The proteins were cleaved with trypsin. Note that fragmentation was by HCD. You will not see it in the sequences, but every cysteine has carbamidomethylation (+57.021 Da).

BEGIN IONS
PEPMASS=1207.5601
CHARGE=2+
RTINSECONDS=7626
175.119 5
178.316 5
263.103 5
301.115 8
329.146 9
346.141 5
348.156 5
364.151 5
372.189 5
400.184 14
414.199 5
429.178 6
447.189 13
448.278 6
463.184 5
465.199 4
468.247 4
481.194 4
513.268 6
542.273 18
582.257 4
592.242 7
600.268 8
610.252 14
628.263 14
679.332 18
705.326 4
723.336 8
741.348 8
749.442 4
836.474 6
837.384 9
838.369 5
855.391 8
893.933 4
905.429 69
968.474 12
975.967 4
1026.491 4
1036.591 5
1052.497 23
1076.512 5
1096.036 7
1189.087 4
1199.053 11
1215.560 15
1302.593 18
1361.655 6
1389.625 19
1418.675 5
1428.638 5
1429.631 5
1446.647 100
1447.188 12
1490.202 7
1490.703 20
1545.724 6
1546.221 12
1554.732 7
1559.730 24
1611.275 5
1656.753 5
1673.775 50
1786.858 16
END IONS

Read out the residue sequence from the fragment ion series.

A neutral mass of 2413.106 Da follows from the precursor at m/z 1207.5601 with charge 2+.

We read the y series from the C-terminus, starting from water plus a proton (19.018):
y1 175.119: +156.101 = R
y(n) 542.273: +367.154 = a gap, not read here
y(n) 679.332: +137.059 = H
y(n) 905.429: +226.097 = possibly E + P (order not shown)
y(n) 1052.497: +147.068 = F
y(n) 1215.560: +163.063 = Y
y(n) 1302.593: +87.033 = S
y(n) 1389.625: +87.032 = S
y(n) 1446.647: +57.022 = G
y(n) 1559.730: +113.083 = L/I
y(n) 1673.775: +114.045 = N
y(n) 1786.858: +113.083 = L/I
Last y ion to whole peptide (MH+): 627.25 = a gap, not read here

We read the b series from the N-terminus, starting from a proton (1.007):
b2 263.103: +262.096 = possibly D + F, or M + M (order not shown)
b3 364.151: +101.048 = T
b4 465.199: +101.048 = T
b5 628.263: +163.064 = Y
b6 741.348: +113.085 = L/I
b7 855.391: +114.043 = N
b8 968.474: +113.083 = L/I

Reading, N- to C-terminus: <gap 262.096>TTYLNLGSSYF<gap 226.097>H<gap 367.154>R (unresolved stretches are given as masses). Read L as L or I.

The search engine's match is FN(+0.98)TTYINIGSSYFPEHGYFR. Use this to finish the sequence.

- FN(+0.98): calculated 262.095, observed 262.096
- PE: calculated 226.095, observed 226.097
- GYF: calculated 367.153, observed 367.154
The peptide's calculated mass is 2413.102 Da.

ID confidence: 98%
Fragment ions:
y1: 175.119
y4: 542.273
y5: 679.332
y7: 905.429
y8: 1052.497
y9: 1215.560
y10: 1302.593
y11: 1389.625
y12: 1446.647
y13: 1559.730
y14: 1673.775
y14++: 837.384
y15: 1786.858
y15++: 893.933
y18++: 1076.512
b2: 263.103
b3: 364.151
b4: 465.199
b5: 628.263
b6: 741.348
b7: 855.391
b8: 968.474
y12-H2O: 1428.638
y12-NH3: 1429.631
y14-NH3: 1656.753
b3-H2O: 346.141
b4-H2O: 447.189
b5-H2O: 610.252
b6-H2O: 723.336
b7-NH3: 838.369
a5: 600.268
precursor-NH3++: 1199.053
int(NIGS): 372.189
int(N(+0.98)TTY): 481.194